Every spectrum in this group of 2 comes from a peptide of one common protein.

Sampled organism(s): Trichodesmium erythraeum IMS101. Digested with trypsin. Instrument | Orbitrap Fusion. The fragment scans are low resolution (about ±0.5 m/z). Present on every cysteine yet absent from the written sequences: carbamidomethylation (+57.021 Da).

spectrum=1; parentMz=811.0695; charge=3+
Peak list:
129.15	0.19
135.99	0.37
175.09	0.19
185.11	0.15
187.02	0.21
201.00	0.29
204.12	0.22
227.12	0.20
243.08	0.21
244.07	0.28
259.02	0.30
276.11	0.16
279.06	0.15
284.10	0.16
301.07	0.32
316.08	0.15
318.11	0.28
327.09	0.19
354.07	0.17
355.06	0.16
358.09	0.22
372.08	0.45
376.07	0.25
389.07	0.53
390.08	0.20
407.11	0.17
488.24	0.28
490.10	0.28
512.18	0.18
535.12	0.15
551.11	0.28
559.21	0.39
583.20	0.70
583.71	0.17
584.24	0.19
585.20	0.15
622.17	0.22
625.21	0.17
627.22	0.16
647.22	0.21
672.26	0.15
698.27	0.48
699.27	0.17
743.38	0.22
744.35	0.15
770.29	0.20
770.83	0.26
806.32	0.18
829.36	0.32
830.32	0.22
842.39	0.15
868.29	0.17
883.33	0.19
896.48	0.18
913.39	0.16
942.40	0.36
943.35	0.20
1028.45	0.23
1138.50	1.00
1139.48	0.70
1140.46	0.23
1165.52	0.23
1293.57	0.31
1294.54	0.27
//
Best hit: AGENYEEVFVGAHDAVAIAVANGK [99%]
Peak labels:
| m/z | ion |
|---|---|
| 1138.50 | b10 |
| 583.20 | y12^2+ |
| 1139.48 | b10 isotope |
| 389.07 | y4 |
| 372.08 | b4 |
| 559.21 | y6 |
| 135.99 | immonium Y |
| 301.07 | y3-NH3 |
| 1293.57 | y14 |
| 318.11 | y3 |
| 488.24 | y5 |
| 1294.54 | y14 isotope |
| 770.83 | y16^2+ |
| 1028.45 | y11 |
| 1165.52 | y12 |
| 204.12 | y2 |
| 743.38 | y8 |
| 647.22 | y14^2+ or b6-NH3 |
| 187.02 | y2-NH3 |
| 354.07 | b4-H2O |
| 913.39 | y10 |
| 842.39 | y9 |
| 672.26 | y7 |
| 535.12 | b5 |

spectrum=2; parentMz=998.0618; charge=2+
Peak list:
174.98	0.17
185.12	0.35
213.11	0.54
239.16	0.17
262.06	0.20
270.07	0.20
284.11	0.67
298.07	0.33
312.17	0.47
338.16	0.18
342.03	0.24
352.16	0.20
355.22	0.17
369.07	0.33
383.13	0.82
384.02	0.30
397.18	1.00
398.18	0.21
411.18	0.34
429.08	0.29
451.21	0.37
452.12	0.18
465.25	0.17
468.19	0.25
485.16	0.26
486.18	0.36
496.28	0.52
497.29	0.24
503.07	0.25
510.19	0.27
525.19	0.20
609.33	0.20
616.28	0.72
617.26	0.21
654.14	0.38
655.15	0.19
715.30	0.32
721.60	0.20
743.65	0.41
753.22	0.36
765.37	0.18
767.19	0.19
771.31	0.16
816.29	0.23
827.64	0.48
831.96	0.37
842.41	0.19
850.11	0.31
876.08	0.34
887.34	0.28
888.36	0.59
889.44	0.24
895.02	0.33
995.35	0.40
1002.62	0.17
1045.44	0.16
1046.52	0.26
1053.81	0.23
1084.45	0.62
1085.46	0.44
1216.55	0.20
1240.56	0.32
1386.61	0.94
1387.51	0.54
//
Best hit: LVVALLPDESAATVIQNNK [99%]
Peak labels:
| m/z | ion |
|---|---|
| 1386.61 | y13 |
| 383.13 | b4 |
| 616.28 | y5 |
| 284.11 | a3 |
| 1387.51 | y13 isotope |
| 213.11 | b2 |
| 496.28 | b5 |
| 312.17 | b3 |
| 185.12 | a2 |
| 715.30 | y6 |
| 384.02 | b4 isotope |
| 887.34 | y8 |
| 485.16 | y4-H2O |
| 503.07 | y4 |
| 816.29 | y7 |
| 617.26 | y5 isotope |
| 609.33 | b6 |
| 842.41 | y16^2+ |
| 355.22 | a4 |
| 1045.44 | y10 |

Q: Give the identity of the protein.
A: Phosphonate ABC transporter, periplasmic phosphonate-binding protein (Tery_0366, Q119I9).

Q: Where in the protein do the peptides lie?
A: LVVALLPDESAATVIQNNK (41-59), AGENYEEVFVGAHDAVAIAVANGK (174-197).

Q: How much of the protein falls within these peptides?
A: The covered part amounts to 43 of 298 residues (14%).